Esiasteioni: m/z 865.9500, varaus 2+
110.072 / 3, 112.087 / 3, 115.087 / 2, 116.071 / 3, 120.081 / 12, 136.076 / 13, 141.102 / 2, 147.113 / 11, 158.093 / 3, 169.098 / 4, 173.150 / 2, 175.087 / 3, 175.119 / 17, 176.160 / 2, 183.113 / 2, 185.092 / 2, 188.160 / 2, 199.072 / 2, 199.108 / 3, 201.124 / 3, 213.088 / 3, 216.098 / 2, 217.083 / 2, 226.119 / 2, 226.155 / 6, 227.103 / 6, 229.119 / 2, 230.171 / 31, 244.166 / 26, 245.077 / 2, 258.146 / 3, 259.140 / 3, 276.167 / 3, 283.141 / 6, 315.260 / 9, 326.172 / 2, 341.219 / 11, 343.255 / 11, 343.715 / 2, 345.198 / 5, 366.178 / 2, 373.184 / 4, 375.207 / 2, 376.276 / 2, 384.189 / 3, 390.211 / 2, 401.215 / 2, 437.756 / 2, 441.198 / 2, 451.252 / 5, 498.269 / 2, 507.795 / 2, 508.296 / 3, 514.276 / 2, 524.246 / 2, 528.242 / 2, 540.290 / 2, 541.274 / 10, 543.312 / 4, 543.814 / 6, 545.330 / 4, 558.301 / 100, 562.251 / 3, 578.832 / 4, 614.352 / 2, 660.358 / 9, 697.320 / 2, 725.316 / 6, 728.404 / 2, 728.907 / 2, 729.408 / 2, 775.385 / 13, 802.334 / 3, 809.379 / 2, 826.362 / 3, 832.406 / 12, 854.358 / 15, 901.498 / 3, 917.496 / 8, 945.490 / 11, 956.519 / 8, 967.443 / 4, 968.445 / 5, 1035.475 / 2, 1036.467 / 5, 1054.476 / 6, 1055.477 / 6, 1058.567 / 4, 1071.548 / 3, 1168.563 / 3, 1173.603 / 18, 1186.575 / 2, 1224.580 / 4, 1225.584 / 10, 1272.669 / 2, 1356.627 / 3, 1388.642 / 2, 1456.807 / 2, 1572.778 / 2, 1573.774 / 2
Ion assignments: 175.119: y1, 276.167: y2, 390.211: y3, 558.301: y5, 956.519: y9, 1071.548: y10, 1186.575: y11, 1388.642: y12, 343.255: b1, 545.330: b2, 660.358: b3, 775.385: b4, 832.406: b5, 945.490: b6, 1058.567: b7, 1173.603: b8, 158.093: y1-NH3, 259.140: y2-NH3, 373.184: y3-NH3, 540.290: y5-H2O, 541.274: y5-NH3, 1168.563: y11-H2O, 315.260: a1, 917.496: a6, 141.102: PA-CO internal, 169.098: PA internal, 185.092: DP-CO internal, 201.124: ID-CO internal, 213.088: DP internal, 216.098: NT internal, 229.119: ID internal, 283.141: PAN internal, 326.172: IDP internal, 384.189: PANT internal, 112.087: imm. R-NH3, 230.171: cleaved tag
Sequence: (tmt)-LW(ox)DDGIIDPANTR
Match confidence: probable
Mods: a TMT 6/10/11-plex tag on the N-terminus and oxidation on W2
Formula: C73[13C]4H120N19[15N]O25
Error: +0.9 ppm
Cleavages seen: 11 of 12
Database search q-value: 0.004
Order not shown by the fragments: P9-A10

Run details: organism=Drosophila melanogaster. Sample details: extract: iPOND streptavidin pull-down of EdU-labelled nascent chromatin; multiplexed conditions: EdU pulse and thymidine chase replicates. The digest was prepared with trypsin. The fragments were produced by HCD.